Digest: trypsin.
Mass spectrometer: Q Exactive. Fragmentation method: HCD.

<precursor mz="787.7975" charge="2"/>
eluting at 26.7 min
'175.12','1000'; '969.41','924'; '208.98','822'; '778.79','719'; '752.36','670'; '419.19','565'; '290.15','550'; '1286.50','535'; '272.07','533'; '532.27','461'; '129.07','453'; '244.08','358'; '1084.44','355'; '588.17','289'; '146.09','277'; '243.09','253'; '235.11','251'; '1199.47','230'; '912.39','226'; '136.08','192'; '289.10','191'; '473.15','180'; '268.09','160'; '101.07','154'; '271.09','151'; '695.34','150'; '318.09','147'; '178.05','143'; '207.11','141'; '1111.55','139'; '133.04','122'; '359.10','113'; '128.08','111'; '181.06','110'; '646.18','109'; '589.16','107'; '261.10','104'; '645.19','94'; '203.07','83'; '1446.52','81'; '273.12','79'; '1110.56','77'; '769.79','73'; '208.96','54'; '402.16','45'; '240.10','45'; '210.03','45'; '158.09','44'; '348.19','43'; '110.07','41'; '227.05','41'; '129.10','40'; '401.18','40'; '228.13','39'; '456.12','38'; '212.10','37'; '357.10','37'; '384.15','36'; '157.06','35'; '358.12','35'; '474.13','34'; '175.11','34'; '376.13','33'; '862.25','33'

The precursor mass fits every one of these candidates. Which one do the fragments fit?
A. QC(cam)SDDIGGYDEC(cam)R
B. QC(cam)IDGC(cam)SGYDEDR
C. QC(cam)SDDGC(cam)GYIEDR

Best fit: C

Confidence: highly likely
Alternative assignments: QC(cam)SDDGC(cam)GYLEDR [less likely]
Explained peaks (top candidate): 175.12 y1 | 290.15 y2 | 419.19 y3 | 532.27 y4 | 695.34 y5 | 752.36 y6 | 912.39 y7 | 969.41 y8 | 1084.44 y9 | 1199.47 y10 | 1286.50 y11 | 1446.52 y12 | 289.10 b2 | 376.13 b3 | 158.09 y1-NH3 | 273.12 y2-NH3 | 401.18 y3-H2O | 402.16 y3-NH3 | 271.09 b2-H2O | 272.07 b2-NH3 | 358.12 b3-H2O | 359.10 b3-NH3 | 473.15 b4-H2O | 474.13 b4-NH3 | 588.17 b5-H2O | 589.16 b5-NH3 | 645.19 b6-H2O | 646.18 b6-NH3 | 862.25 b8-H2O | 101.07 a1 | 261.10 a2 | 778.79 prec-H2O++ | 203.07 SD internal | 318.09 SDD internal | 133.04 imm(C(cam)) | 136.08 imm(Y)